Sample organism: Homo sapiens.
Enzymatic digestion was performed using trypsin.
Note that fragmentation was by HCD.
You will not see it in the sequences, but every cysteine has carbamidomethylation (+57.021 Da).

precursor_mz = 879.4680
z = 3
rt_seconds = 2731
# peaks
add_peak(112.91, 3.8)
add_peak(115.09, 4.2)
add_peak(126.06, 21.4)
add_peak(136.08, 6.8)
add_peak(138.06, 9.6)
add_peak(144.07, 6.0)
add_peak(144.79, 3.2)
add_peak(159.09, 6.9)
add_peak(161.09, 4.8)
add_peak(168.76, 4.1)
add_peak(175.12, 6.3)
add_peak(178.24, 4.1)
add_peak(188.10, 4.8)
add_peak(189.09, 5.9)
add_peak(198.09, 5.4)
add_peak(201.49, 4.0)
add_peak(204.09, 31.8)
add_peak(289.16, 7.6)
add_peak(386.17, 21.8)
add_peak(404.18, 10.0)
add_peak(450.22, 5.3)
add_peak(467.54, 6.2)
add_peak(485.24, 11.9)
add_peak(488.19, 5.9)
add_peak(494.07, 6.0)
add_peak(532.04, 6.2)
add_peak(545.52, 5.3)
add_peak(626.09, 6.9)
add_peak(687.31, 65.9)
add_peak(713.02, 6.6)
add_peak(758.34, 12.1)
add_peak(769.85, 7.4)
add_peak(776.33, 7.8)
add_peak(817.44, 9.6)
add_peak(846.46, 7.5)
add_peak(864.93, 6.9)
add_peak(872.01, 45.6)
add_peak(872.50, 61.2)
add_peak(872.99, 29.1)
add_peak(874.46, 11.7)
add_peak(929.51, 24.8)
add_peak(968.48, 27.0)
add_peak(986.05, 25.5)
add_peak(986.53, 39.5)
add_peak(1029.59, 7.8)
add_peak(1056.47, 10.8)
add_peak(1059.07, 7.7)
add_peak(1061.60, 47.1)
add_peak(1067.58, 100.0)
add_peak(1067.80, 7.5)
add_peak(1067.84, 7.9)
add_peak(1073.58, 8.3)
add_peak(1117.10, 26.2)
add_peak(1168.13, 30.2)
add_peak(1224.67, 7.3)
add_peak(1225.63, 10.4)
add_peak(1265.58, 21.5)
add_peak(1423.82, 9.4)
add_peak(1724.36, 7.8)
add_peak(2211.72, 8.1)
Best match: TSNTVYLDYRPHKPGLYLELTR
Confidence in the match: high
Mods: none
Formula: C120H186N32O35
Precursor mass error: +2.4 ppm
Explained intensity: 34%
Organism: Homo sapiens
Observed mass: 2635.382 Da
Order not fixed by the main ion series: T1-S2, N3-T4, D8-R10, P11-K13, P14-T21
Peak annotations:
| m/z | ion |
|---|---|
| 136.08 | immonium Y |
| 161.09 | a2 |
| 175.12 | y1 |
| 189.09 | b2 |
| 386.17 | b4-18 |
| 404.18 | b4 |
| 485.24 | b5-18 |
| 929.51 | y15(2+) |
| 986.05 | y16(2+) |
| 1059.07 | y17-17(2+) |
| 1061.60 | y9 |
| 1067.58 | y17(2+) |
| 1117.10 | y18(2+) |
| 1224.67 | y20(2+) |
| 1423.82 | y12 |